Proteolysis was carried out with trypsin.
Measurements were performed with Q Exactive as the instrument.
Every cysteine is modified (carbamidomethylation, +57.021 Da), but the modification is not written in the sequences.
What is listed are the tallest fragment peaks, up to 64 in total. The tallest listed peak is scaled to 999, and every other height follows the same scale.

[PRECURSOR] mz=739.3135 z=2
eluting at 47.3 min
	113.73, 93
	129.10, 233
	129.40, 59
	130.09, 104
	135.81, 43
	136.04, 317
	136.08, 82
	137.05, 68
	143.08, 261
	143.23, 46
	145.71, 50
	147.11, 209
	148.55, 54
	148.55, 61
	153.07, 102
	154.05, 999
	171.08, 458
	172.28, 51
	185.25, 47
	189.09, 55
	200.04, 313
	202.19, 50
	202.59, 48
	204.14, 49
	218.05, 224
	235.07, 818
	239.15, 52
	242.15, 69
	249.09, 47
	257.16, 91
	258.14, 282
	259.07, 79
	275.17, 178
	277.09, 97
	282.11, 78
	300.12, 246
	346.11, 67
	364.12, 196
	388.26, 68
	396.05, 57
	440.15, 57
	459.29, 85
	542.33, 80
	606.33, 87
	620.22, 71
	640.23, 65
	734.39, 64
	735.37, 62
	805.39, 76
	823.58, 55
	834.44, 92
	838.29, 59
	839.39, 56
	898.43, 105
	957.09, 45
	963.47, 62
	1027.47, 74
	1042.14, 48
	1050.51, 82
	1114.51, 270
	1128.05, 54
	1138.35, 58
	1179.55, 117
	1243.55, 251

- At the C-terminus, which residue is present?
  K = lysine.

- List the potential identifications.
  SM[Oxidation]ESEYEM[Oxidation]ALQK
Estimated confidence: very strong

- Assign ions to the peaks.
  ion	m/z
y1-H2O	129.10
y1-NH3	130.09
immonium Y	136.08
y1	147.11
b2-CH4SO	171.08
b2	235.07
y2-H2O	257.16
y2-NH3	258.14
y2	275.17
b3-CH4SO	300.12
b3-H2O	346.11
b3	364.12
y3	388.26
int YEM[Oxidation]	440.15
y4	459.29
y5-CH4SO	542.33
y5	606.33
y6	735.37
y7-CH4SO	834.44
y7	898.43
y8-CH4SO	963.47
y8	1027.47
y9-CH4SO	1050.51
y9	1114.51
y10-CH4SO	1179.55
y10	1243.55

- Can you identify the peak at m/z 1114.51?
  The peak at m/z 1114.51 is the ion y9, which here means the last 9 residues (SEYEMALQK), charge 1+.

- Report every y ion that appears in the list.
  y1, y2, y3, y4, y5, y6, y7, y8, y9 and y10.

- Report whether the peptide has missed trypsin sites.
  No missed cleavages.

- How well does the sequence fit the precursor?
  The calculated m/z is 739.3129, so the error is +0.8 ppm.